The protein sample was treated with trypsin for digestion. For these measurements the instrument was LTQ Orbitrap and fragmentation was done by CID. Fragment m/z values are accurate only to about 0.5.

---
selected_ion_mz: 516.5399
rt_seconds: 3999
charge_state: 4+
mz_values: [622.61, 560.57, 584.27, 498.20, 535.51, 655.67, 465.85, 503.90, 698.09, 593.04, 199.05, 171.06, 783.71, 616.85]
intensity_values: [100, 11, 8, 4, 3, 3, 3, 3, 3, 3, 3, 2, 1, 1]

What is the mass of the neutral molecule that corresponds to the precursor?
Taking the proton mass 1.00728 off the m/z and then multiplying by 4 gives 2062.130 Da.

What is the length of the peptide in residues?
Its length is 20 residues.

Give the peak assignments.
171.06 a2, 199.05 b2, 465.85 y13³⁺, 498.20 b5, 503.90 y14³⁺, 535.51 y10²⁺, 560.57 y16³⁺, 593.04 y11²⁺, 622.61 y18³⁺, 655.67 y19³⁺, 698.09 y13²⁺

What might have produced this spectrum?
{"VVDALGNPIDGKGPINATRR": "99%"}

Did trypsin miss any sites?
Cleavage was missed after K12 and R19, for a total of 2.

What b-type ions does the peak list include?
b2 and b5.

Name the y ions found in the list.
y10, y11, y13, y14, y16, y18 and y19.

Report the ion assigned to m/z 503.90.
Ion y14³⁺ is the peak at m/z 503.90: the last 14 residues (NPIDGKGPINATRR), charge 3+.